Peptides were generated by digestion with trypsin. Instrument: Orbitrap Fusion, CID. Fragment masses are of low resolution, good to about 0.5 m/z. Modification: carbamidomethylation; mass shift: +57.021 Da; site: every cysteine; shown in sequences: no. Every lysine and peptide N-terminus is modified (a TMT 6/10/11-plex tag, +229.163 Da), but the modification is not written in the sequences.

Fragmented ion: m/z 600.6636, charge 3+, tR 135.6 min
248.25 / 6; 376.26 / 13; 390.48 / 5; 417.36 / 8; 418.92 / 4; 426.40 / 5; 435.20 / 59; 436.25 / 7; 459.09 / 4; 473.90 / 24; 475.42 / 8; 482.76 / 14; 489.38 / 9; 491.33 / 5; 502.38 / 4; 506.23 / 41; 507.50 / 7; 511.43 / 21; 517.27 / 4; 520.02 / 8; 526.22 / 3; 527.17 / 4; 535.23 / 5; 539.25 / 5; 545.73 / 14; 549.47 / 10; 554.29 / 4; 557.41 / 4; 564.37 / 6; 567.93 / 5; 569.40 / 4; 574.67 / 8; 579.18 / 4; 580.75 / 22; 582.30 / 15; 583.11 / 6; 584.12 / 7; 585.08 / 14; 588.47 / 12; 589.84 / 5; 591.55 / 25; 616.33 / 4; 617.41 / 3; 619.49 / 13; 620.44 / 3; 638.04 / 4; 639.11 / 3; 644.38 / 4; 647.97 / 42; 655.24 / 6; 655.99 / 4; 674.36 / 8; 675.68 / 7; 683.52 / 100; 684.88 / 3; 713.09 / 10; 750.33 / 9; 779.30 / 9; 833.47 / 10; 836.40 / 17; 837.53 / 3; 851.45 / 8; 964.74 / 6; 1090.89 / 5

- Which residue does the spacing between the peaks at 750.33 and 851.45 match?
  Between the peaks lies a gap of 101.12, matching threonine (T), for which the residue mass is 101.05.

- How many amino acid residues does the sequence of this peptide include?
  A total of 13 residues.

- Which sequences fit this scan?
  LYIMTLGCLAPYR - 99%

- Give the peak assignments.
  - y7^2+, 418.92
- y3, 435.20
- y3 iso1, 436.25
- b6-18^2+, 473.90
- y8^2+, 475.42
- b6^2+, 482.76
- y4 or b2, 506.23
- b7^2+, 511.43
- b8-18^2+ or y10-18^2+, 582.30
- y10^2+ or b8^2+, 591.55
- b3 or y5, 619.49
- y11^2+ or b9^2+, 647.97
- b10-18^2+, 674.36
- b10^2+, 683.52
- b4, 750.33
- y6, 779.30
- b5-18, 833.47
- y7, 836.40
- y7 iso1, 837.53
- b5, 851.45

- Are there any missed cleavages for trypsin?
  No site was missed.

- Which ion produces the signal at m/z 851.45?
  The ion b5 gives the peak at m/z 851.45; it corresponds to the first 5 residues (LYIMT), charge 1+.

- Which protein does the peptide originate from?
  N-alpha-acetyltransferase 50 (NAA50, Q9GZZ1), residues 72 to 84.

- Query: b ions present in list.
  b4, b5, b6, b7 and b10.